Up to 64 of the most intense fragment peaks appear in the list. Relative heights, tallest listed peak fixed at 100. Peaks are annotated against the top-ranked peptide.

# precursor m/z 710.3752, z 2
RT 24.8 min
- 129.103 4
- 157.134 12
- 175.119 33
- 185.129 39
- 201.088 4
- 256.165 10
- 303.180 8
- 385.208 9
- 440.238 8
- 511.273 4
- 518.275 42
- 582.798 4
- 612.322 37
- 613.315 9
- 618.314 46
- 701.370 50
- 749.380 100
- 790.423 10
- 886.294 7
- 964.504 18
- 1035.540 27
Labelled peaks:
175.119: y1
303.180: y3
440.238: y4
511.273: y5
612.322: y6
749.380: y7
964.504: y9
1035.540: y10
518.275: y10 2+
582.798: y11 2+
618.314: y12 2+
185.129: b2
256.165: b3
385.208: b4
790.423: b8-H2O
157.134: a2
701.370: prec-H2O 2+
201.088: internal-AE
Likeliest peptide: ALAEASKHTAHGAR (confidence 99%)
Modified residues: none
Elemental formula: C59H98N22O19
Calculated monoisotopic mass: 1418.7379 Da
Precursor mass error: -1.4 ppm
Backbone bonds with an ion: 10 of 13
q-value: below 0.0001
Species: Pseudomonas putida
Observed mass: 1418.736 Da

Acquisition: The sample analysed here came from Pseudomonas putida KT2440. The sample: strain: PaW85 (KT2440 isogenic); material: whole cells; genotype: truA deletion; medium: M9 glucose + casamino acids; time: mid-log phase. Peptides were generated by digestion with trypsin. Data acquired on LTQ Orbitrap XL.